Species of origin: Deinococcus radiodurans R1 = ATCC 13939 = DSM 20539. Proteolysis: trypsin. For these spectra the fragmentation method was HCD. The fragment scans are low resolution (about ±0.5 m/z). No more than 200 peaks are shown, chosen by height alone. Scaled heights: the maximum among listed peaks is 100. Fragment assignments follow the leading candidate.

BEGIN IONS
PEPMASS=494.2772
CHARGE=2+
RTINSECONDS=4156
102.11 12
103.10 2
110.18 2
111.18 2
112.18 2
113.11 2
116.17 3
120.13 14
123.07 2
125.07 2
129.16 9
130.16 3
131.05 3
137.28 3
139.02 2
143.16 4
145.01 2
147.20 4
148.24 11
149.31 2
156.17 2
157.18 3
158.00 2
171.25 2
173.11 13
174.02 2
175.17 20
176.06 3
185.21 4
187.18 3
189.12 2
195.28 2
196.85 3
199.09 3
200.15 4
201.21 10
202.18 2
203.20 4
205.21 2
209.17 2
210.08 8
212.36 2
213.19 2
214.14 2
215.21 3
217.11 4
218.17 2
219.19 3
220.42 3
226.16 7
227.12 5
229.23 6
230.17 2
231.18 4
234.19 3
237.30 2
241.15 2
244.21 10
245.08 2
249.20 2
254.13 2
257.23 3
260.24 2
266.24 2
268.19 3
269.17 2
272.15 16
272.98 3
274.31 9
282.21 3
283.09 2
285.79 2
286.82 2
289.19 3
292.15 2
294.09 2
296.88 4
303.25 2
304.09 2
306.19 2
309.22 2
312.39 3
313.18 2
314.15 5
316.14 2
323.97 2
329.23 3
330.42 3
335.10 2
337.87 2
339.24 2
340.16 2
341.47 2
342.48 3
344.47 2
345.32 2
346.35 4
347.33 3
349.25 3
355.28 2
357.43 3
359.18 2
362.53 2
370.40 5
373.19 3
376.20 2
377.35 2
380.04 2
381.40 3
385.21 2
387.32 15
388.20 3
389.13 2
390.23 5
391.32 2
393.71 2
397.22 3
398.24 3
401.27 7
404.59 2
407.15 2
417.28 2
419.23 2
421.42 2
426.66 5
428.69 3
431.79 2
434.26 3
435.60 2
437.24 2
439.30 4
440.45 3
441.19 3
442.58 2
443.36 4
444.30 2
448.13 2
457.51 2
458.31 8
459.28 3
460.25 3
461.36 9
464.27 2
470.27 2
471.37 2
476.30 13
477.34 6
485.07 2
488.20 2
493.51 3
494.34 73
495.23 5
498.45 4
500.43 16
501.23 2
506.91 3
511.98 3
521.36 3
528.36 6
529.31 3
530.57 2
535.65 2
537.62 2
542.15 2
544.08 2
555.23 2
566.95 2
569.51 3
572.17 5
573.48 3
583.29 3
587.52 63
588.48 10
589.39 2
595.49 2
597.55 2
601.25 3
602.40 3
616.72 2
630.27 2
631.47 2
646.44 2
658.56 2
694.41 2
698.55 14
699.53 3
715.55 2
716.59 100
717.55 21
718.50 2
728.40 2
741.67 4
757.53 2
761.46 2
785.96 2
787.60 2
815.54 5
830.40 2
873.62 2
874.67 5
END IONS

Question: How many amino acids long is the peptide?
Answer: Residues: 9.

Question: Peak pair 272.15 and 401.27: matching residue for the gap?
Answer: The gap is 129.12, which matches glutamate (E), residue mass 129.04.

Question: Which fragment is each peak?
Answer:
175.17 y1 +R
274.31 y2 +V
387.32 y3 +I
500.43 y4 +L
587.52 y5 +S
716.59 y6 +E
815.54 y7 +V
173.11 b2 +DG
272.15 b3 +V
401.27 b4 +E
698.55 y6-H2O
254.13 b3-H2O
470.27 b5-H2O
583.29 b6-H2O
244.21 a3
388.20 y3 13C
501.23 y4 13C
588.48 y5 13C
717.55 y6 13C

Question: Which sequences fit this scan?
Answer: DGVESLIVR
Estimated confidence: almost certain
Also possible: -

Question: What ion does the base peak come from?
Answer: The signal at m/z 716.59 corresponds to y6, namely the last 6 residues (ESLIVR), charge 1+.